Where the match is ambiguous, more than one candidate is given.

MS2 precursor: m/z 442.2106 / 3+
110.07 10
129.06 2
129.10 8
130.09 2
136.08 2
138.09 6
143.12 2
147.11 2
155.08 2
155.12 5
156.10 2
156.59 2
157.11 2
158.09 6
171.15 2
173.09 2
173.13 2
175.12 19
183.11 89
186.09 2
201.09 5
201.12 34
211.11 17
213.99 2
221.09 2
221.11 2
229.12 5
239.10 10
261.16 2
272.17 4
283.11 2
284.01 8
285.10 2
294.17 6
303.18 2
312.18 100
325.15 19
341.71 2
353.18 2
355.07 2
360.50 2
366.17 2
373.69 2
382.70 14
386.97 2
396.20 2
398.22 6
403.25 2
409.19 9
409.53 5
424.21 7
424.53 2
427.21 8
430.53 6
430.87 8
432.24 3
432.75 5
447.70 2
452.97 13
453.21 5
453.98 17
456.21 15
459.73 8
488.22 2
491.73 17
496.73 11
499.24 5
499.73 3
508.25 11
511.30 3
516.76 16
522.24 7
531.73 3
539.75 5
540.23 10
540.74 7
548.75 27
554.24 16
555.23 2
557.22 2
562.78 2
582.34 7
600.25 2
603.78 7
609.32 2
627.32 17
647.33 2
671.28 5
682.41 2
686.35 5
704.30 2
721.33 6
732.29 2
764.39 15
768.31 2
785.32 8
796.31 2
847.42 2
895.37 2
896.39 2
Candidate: EVNAM(+15.99)HSLDHR
Match probability: 0.99
Other possibilities: none
Formula: C53H85N19O19S; Bond coverage: 8 of 10; Taxon: Homo sapiens; Order not fixed by the main ion series: E1-V2, S7-L8
Fragment ions:
110.07 → immonium H
156.59 → y2++
157.11 → y1-H2O
158.09 → y1-NH3
175.12 → y1
186.09 → int. NA
201.12 → a2
211.11 → b2-H2O
229.12 → b2
285.10 → int. M(+15.99)H
294.17 → y2-H2O
312.18 → y2
325.15 → b3-H2O
366.17 → y9+++
373.69 → y6-H2O++
382.70 → y6++
409.19 → y3-H2O
424.21 → y7-CH4SO++
427.21 → y3
447.70 → y7-NH3++
453.21 → int. HSLD
456.21 → y7++
459.73 → y8-CH4SO++
491.73 → y8++
516.76 → y9-CH4SO++
539.75 → y9-H2O++
548.75 → y9++
609.32 → y5-H2O
627.32 → y5
721.33 → b7-CH4SO
764.39 → y6
768.31 → b7-NH3
847.42 → y7-CH4SO

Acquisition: The specimen is from Homo sapiens. The digest was prepared with trypsin. Precursor fragmentation: HCD.